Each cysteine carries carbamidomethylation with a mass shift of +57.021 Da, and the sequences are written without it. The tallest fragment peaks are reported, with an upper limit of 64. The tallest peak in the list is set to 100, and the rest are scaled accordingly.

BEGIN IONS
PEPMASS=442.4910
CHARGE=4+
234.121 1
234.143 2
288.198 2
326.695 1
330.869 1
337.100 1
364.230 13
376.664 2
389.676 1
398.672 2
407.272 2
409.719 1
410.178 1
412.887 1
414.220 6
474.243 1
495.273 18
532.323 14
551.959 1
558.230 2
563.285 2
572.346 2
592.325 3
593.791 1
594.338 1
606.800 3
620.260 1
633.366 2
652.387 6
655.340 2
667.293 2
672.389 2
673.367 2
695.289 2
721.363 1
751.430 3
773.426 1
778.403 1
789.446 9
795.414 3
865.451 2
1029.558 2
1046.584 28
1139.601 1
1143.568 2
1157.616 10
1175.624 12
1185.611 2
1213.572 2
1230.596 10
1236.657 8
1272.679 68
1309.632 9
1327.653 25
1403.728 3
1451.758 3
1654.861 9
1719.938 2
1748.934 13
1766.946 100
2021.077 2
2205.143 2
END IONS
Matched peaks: 288.198 = y2, 326.695 = y5(2+), 364.230 = b3, 414.220 = y13(4+), 495.273 = b4, 551.959 = y13(3+), 592.325 = b5, 606.800 = b10-NH3(2+), 652.387 = y5, 721.363 = b6, 778.403 = b7, 789.446 = y6, 1029.558 = y8-NH3, 1046.584 = y8, 1157.616 = y9-H2O, 1175.624 = y9, 1272.679 = y10, 1403.728 = y11, 1766.946 = precursor
Hits:
- LHLMPEGK[Lactyl]HNLHLR	90%
PTMs: lactylation on K8
Theoretical neutral mass: 1765.9410 Da
Backbone bonds with an ion: 9 of 13
From protein: Serine hydrolase BPHL (Bphl, Q8R164)
Species: Mus musculus
Neutral mass: 1765.935 Da
Stretches of unproven order: H2-L3, N10-H12, L13-R14

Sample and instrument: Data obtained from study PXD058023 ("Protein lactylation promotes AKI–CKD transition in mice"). Organism of origin: Mus musculus. Peptides were generated by digestion with trypsin. Spectrometer: timsTOF Pro. Processing: isotope clusters collapsed and converted to charge 1; other peaks left as measured.